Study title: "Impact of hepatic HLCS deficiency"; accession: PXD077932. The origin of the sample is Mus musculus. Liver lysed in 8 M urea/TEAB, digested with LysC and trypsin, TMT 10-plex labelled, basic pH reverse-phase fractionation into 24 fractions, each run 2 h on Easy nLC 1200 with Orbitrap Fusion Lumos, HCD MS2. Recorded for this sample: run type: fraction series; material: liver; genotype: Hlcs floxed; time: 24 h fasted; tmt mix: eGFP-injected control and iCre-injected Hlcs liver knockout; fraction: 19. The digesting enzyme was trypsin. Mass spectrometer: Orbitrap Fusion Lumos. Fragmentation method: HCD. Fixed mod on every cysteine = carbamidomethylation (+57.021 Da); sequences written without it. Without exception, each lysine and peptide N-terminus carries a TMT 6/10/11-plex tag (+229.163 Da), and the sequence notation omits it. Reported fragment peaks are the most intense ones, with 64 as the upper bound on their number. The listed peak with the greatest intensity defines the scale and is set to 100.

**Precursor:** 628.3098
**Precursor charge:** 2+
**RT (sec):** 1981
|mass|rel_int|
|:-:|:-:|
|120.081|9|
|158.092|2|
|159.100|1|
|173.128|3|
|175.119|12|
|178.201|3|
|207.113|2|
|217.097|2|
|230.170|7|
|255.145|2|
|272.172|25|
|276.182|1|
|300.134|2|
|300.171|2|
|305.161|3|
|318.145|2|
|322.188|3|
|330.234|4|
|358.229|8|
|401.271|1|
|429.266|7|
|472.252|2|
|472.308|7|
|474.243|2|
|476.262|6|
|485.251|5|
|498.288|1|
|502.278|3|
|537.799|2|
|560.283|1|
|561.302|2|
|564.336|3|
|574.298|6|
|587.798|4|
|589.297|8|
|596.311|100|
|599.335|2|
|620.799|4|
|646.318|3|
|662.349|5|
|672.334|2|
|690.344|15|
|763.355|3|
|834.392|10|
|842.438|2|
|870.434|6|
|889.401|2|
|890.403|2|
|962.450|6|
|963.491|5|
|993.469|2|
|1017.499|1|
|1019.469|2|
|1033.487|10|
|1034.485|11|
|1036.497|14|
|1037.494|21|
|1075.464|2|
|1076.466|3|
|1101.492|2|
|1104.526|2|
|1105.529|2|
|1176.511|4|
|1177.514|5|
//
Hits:
  QACTPM(+15.99)FR, very high
Modifications: oxidation on M6 | Monoisotopic mass: 1254.6052 Da | Error: -0.1 ppm | Explained intensity: 53% | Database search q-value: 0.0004 | Organism: Mus musculus | Residues whose order the peaks leave open: P5-M6
Peak identities: 120.081 = immonium F | 158.092 = y1-NH3 | 175.119 = y1 | 230.170 = tag ion | 305.161 = y2-NH3 | 322.188 = y2 | 330.234 = a1 | 358.229 = b1 | 401.271 = a2 | 429.266 = b2 | 502.278 = y4-CH4SO | 561.302 = a3 | 589.297 = b3 | 596.311 = precursor-CH4SO++ | 662.349 = a4 | 672.334 = b4-H2O | 690.344 = b4 | 763.355 = y6-CH4SO | 834.392 = y7-CH4SO | 870.434 = b6-CH4SO | 1017.499 = b7-CH4SO